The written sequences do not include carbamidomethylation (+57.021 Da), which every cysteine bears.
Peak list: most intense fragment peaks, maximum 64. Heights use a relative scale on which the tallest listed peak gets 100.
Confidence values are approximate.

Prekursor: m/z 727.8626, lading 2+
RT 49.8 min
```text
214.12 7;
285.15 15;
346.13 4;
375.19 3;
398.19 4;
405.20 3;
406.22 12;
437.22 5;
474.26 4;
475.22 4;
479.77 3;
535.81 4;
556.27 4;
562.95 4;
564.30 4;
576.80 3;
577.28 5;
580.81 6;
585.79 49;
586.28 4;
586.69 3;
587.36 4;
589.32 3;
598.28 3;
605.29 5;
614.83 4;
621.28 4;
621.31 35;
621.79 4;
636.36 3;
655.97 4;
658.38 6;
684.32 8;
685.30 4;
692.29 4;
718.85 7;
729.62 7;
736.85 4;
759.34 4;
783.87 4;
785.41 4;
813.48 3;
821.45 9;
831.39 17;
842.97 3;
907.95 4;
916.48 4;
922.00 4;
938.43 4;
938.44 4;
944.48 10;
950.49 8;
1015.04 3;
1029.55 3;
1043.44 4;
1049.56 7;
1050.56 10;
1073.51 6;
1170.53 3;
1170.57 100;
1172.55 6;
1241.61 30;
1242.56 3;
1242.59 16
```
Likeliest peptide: NVAPELFSSFESK (99%)
Mass error: +1.2 ppm; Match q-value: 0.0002; From protein: GTP-binding protein (NEF87_004497, A0ABY6HXF9); Location: 227-239; Measured neutral mass: 1453.711 Da
Interpreted peaks: [(214.12, "b2"), (285.15, "b3"), (577.28, "y10-NH3^2"), (585.79, "y10^2"), (621.31, "y11^2"), (684.32, "y6"), (718.85, "p-H2O^2"), (831.39, "y7"), (944.48, "y8"), (1073.51, "y9"), (1170.57, "y10"), (1241.61, "y11")]

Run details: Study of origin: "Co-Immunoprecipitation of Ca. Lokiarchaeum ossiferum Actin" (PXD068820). The sample was obtained from Candidatus Lokiarchaeum ossiferum. Experimental condition: material: formaldehyde-crosslinked cell lysate; treatment: IgG beads (control); extract: immunoprecipitation, on-bead digest. Proteins were digested with trypsin. Data were collected on timsTOF HT.